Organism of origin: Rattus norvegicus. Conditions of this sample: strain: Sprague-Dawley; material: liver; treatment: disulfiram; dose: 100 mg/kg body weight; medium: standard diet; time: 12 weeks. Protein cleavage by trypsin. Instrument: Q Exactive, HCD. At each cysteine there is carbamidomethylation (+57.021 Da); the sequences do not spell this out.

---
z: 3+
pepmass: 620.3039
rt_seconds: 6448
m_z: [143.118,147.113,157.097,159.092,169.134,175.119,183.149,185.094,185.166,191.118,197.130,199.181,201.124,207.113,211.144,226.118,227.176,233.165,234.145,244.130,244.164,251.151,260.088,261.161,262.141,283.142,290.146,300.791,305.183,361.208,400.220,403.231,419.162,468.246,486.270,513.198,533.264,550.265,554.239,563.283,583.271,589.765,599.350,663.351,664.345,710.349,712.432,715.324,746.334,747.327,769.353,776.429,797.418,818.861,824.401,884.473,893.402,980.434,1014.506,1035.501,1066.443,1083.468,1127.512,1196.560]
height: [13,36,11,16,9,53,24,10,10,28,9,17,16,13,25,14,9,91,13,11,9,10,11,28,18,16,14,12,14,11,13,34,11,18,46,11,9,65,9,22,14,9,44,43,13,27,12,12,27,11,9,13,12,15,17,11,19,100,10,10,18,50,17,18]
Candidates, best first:
1. KGDVYFNSGDLLM(ox)IDR - 99%
Mods: oxidation on M13; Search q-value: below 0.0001; Precursor neutral mass: 1857.890 Da; Residues whose order the peaks leave open: K1-V4, S8-D10
Explained peaks: y1 = 175.119 | internal SGD = 260.088 | b3-H2O = 283.142 | y2 = 290.146 | b4 = 400.220 | y3 = 403.231 | y4-CH4SO = 486.270 | y4 = 550.265 | b5 = 563.283 | y5-CH4SO = 599.350 | y5 = 663.351 | b6 = 710.349 | y6-CH4SO = 712.432 | y6 = 776.429 | b7 = 824.401 | b10-NH3 = 1066.443 | b10 = 1083.468 | b11 = 1196.560